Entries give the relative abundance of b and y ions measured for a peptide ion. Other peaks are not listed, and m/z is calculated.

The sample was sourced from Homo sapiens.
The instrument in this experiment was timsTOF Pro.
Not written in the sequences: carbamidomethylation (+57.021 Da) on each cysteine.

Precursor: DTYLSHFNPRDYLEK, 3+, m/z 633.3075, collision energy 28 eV
276.155 (62) y(2),
380.145 (56) b(3),
460.745 (68) y(7) 2+,
493.229 (34) b(4),
517.767 (33) y(8) 2+,
552.303 (29) y(4),
591.301 (66) y(9) 2+,
659.831 (22) y(10) 2+,
667.330 (47) y(5),
703.347 (74) y(11) 2+,
755.341 (48) b(12) 2+,
759.889 (40) y(12) 2+,
811.884 (10) b(13) 2+,
841.420 (100) y(13) 2+,
876.405 (25) b(14) 2+,
920.484 (27) y(7),
1034.526 (29) y(8)

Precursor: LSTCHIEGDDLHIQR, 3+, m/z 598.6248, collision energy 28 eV
416.262 (43) y(3),
421.197 (78) b(7) 2+,
553.320 (68) y(4),
598.307 (21) y(10) 2+,
840.892 (100) y(14) 2+,
841.387 (68) b(7)

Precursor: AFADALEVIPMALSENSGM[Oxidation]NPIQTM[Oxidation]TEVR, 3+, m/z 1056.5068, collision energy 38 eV
403.230 (22) y(3),
405.177 (38) b(4),
440.713 (55) y(7) 2+,
476.214 (61) b(5),
504.278 (68) y(4),
545.782 (68) y(9) 2+,
589.298 (34) b(6),
602.803 (91) y(10) 2+,
651.313 (8) y(5),
676.321 (48) y(11) 2+,
718.341 (73) b(7),
752.361 (13) y(6),
805.369 (52) y(14) 2+,
817.409 (100) b(8),
869.890 (51) y(15) 2+,
880.419 (34) y(7),
913.406 (62) y(16) 2+,
930.493 (63) b(9),
1005.467 (77) y(18) 2+,
1090.556 (11) y(9),
1119.514 (72) y(20) 2+,
1176.056 (37) y(21) 2+

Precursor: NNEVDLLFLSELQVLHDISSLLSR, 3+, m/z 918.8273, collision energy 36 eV
229.093 (52) b(2),
358.136 (51) b(3),
457.204 (89) b(4),
514.280 (42) y(9) 2+,
572.231 (18) b(5),
575.351 (14) y(5),
620.356 (46) y(11) 2+,
662.383 (28) y(6),
684.386 (45) y(12) 2+,
685.315 (14) b(6),
775.467 (27) y(7),
798.399 (39) b(7),
805.449 (53) y(14) 2+,
848.965 (23) y(15) 2+,
890.494 (27) y(8),
905.507 (47) y(16) 2+,
945.468 (50) b(8),
979.041 (100) y(17) 2+,
1027.553 (26) y(9),
1035.583 (16) y(18) 2+,
1058.552 (25) b(9),
1092.125 (34) y(19) 2+,
1140.637 (9) y(10),
1145.584 (22) b(10),
1149.639 (61) y(20) 2+,
1239.706 (26) y(11),
1367.764 (22) y(12)

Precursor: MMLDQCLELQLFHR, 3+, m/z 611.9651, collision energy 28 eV
312.178 (16) y(2),
459.246 (48) y(3),
471.761 (100) y(7) 2+,
491.199 (31) b(4),
528.303 (44) y(8) 2+,
572.330 (94) y(4),
608.319 (49) y(9) 2+,
619.258 (43) b(5),
672.348 (47) y(10) 2+,
700.389 (88) y(5),
729.862 (45) y(11) 2+,
786.404 (36) y(12) 2+,
813.473 (34) y(6),
851.924 (88) y(13) 2+,
892.373 (36) b(7),
942.516 (38) y(7),
1021.415 (70) b(8)

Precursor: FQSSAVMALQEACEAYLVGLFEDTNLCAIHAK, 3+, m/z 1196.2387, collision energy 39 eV
521.235 (71) b(5),
620.304 (38) b(6),
751.344 (50) b(7),
794.893 (56) y(14) 2+,
822.381 (74) b(8),
935.466 (52) b(9),
1142.562 (29) y(10),
1192.567 (100) b(11),
1423.634 (74) b(13)

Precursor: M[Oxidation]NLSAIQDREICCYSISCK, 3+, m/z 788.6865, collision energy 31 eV
307.143 (60) y(2),
375.170 (100) b(3),
533.239 (41) b(5),
995.445 (75) y(16) 2+,
1051.987 (69) y(17) 2+,
1077.416 (39) y(8)

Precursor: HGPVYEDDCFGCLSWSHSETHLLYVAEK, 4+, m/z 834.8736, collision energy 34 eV
347.193 (55) y(3),
391.209 (43) b(4),
446.261 (54) y(4),
457.188 (93) b(8) 2+,
486.779 (93) y(8) 2+,
537.203 (55) b(9) 2+,
537.303 (100) y(9) 2+,
554.272 (40) b(5),
639.248 (37) b(11) 2+,
683.315 (58) b(6),
713.870 (95) y(12) 2+,
719.264 (83) b(12) 2+,
722.408 (38) y(6),
757.386 (54) y(13) 2+,
798.342 (53) b(7),
819.322 (40) b(14) 2+,
835.492 (39) y(7),
850.426 (76) y(14) 2+,
893.942 (32) y(15) 2+,
913.369 (8) b(8),
950.484 (68) y(16) 2+,
972.551 (55) y(8),
1030.499 (48) y(17) 2+,
1059.010 (61) y(18) 2+,
1073.399 (14) b(9),
1220.468 (27) b(10),
1289.674 (55) y(11)